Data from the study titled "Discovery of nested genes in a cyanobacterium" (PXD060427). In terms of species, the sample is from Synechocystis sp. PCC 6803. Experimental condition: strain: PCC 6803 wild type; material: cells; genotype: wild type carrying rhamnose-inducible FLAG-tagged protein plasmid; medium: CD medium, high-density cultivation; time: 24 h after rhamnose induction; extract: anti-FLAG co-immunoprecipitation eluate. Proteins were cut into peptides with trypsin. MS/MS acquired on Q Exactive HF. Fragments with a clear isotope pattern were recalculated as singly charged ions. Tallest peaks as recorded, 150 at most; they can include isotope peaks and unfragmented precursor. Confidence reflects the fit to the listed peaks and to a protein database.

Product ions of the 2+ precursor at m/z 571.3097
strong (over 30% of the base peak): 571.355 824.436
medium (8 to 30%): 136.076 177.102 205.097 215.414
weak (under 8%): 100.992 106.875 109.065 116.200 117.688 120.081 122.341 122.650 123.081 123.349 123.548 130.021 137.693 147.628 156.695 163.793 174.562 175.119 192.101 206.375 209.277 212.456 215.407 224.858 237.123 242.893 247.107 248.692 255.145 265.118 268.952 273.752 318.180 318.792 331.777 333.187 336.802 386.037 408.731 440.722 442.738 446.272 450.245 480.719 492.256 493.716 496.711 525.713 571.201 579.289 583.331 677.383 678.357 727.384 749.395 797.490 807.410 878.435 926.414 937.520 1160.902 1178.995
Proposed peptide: GFIPGSHISAR [99%]
Formula: C51H80N16O14
Mass error: +0.7 ppm
Intensity explained: 41%
Backbone bonds with an ion: 7 of 10
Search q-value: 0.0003
From protein: Small ribosomal subunit protein bS1A (rps1A, P73530)
Taxon: Synechocystis sp.
Ions assigned: 120.081 [immonium F]; 175.119 [y1]; 177.102 [a2]; 205.097 [b2]; 318.180 [b3]; 333.187 [y3]; 446.272 [y4]; 492.256 [PGSHI internal]; 579.289 [PGSHIS internal]; 583.331 [y5]; 727.384 [y7]; 807.410 [y8-NH3]; 824.436 [y8]; 937.520 [y9]